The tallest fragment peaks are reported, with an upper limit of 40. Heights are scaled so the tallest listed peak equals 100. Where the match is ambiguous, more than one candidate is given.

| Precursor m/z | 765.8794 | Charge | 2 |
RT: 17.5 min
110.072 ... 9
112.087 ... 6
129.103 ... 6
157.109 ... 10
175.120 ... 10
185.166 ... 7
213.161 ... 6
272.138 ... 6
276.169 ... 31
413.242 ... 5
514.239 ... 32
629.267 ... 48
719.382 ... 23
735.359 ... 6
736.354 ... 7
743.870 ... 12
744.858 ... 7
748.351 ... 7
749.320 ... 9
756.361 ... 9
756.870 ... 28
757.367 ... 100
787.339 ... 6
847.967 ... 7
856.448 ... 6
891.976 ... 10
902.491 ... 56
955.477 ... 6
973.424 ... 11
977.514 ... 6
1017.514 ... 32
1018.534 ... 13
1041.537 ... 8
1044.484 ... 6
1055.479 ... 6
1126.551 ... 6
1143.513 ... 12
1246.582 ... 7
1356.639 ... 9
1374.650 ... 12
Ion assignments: p-NH3(2+) 757.367, y9 902.491, b5 629.267, b4 514.239, y10 1017.514, p-H2O(2+) 756.870, y13 1374.650, b8 973.424, y1 175.120, y1-H2O 157.109, b13 1356.639, y12 1246.582, R-NH3 immonium 112.087, b7 787.339, y3-NH3 272.138
Ranked matches: {"RQNDDGTWVAVGGR": "99%"}
Mods: none
Formula: C63H99N23O22
Theoretical neutral mass: 1529.7335 Da
Intensity explained: 62%
Bonds covered: 7 of 13
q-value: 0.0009
Peptide ends: one end was not made by the enzyme
Residues whose order the peaks leave open: N3-D4, G6-T7, V9-G13

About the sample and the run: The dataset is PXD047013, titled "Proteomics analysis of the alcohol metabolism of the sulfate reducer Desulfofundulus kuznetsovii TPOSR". The sample originates from Desulfofundulus sp. TPOSR. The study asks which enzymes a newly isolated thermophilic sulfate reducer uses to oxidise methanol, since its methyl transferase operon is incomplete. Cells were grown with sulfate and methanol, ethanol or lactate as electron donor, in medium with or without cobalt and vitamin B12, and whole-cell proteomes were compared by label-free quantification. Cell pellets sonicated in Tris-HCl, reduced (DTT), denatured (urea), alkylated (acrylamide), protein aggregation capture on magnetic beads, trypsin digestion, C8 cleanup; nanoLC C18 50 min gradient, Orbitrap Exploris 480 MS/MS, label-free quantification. Sample conditions: strain: TPOSR (DSM 110707); genome: GCF_011393055.1; material: cells; treatment: methanol (20 mM) as electron donor; time: mid-exponential phase. The protein sample was treated with trypsin for digestion. Fragmentation: HCD; instrument: Orbitrap Exploris 480.